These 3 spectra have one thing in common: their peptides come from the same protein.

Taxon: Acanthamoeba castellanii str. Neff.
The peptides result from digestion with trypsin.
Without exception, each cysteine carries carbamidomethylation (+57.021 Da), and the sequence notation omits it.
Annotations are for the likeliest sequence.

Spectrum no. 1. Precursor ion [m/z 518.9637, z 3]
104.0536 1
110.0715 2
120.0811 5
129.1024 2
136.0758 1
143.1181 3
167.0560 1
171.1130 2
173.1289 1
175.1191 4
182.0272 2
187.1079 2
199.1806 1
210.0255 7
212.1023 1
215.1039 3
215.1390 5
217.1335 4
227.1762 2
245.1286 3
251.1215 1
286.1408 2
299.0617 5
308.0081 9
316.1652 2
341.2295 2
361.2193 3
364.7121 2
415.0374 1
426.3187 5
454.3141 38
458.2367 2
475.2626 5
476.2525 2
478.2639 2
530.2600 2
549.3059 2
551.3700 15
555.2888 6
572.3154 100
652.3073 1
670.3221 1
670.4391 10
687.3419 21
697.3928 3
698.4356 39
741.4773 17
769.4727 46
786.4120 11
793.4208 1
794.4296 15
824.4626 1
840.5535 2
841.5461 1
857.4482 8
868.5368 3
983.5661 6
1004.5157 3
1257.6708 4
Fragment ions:
120.0811: Imm-F
143.1181: internal AV-CO
171.1130: internal AV
175.1191: y1+
187.1079: internal SV
212.1023: internal PN
215.1039: internal VD
217.1335: internal PF-CO
245.1286: internal PF
286.1408: internal AVD
316.1652: internal PFA
341.2295: b3+
361.2193: y3+
426.3187: a4+
454.3141: b4+
458.2367: y4-NH3+
475.2626: y4+
530.2600: internal PFAVD
551.3700: b5+
555.2888: y5-NH3+
572.3154: y5+
670.3221: y6-NH3+
670.4391: a6+
687.3419: y6+
698.4356: b6+
741.4773: a7+
769.4727: b7+
786.4120: y7+
857.4482: y8+
868.5368: b8+
983.5661: b9+
1004.5157: y9+
Possible identities:
1. RLALPFAVDPNSVR [99%]

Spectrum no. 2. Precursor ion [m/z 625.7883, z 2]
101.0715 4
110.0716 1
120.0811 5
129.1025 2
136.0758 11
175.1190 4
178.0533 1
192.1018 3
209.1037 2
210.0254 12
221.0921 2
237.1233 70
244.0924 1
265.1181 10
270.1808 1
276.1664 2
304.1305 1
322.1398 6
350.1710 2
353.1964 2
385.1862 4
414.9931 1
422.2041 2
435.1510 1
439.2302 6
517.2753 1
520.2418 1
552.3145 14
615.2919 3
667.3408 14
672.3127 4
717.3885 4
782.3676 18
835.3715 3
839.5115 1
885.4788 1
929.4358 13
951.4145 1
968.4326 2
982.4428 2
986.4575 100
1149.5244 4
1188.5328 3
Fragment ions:
120.0811: Imm-F
136.0758: Imm-Y
175.1190: y1+
221.0921: internal YG
237.1233: a2+
265.1181: b2+
276.1664: y2+
304.1305: b3-H2O+
322.1398: b3+
422.2041: y3-NH3+
435.1510: internal GFDD
439.2302: y3+
552.3145: y4+
667.3408: y5+
782.3676: y6+
929.4358: y7+
986.4575: y8+
1149.5244: y9+
Possible identities:
1. TYGFDDIYTR [99%]

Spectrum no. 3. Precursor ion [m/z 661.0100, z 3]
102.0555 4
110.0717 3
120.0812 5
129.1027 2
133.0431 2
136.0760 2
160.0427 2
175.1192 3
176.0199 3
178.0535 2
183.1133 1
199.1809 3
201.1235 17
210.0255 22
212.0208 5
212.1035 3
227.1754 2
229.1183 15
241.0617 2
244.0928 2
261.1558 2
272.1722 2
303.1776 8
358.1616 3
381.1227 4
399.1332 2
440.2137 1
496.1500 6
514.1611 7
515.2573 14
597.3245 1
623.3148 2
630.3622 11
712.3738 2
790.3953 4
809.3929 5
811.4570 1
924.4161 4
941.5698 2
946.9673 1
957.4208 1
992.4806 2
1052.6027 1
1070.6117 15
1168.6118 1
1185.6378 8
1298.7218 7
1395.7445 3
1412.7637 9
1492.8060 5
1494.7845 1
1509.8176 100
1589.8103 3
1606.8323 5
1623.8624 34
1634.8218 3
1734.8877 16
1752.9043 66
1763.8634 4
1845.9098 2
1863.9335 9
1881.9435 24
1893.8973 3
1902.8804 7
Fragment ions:
102.0555: Imm-E
175.1192: y1+
201.1235: a2+
212.1035: internal NP
229.1183: b2+
244.0928: internal EN
272.1722: y2+
358.1616: b3+
440.2137: internal PNID
597.3245: y4-NH3+
811.4570: y6-NH3+
941.5698: y7+
1052.6027: y8-H2O+
1070.6117: y8+
1168.6118: y9-NH3+
1185.6378: y9+
1298.7218: y10+
1395.7445: y11-NH3+
1412.7637: y11+
1509.8176: y12+
1606.8323: y13-NH3+
1623.8624: y13+
1734.8877: y14-H2O+
1752.9043: y14+
1863.9335: y15-H2O+
1881.9435: y15+
Possible identities:
1. VEENPNIDELTLWRPR [99%]

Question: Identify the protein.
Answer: Hsp20/alpha crystallin superfamily protein (ACA1_209260, L8GXK4).

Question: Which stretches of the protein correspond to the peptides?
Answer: TYGFDDIYTR (6-15), VEENPNIDELTLWRPR (137-152), RLALPFAVDPNSVR (216-229).

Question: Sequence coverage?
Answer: Coverage = 40/249 residues = 16%.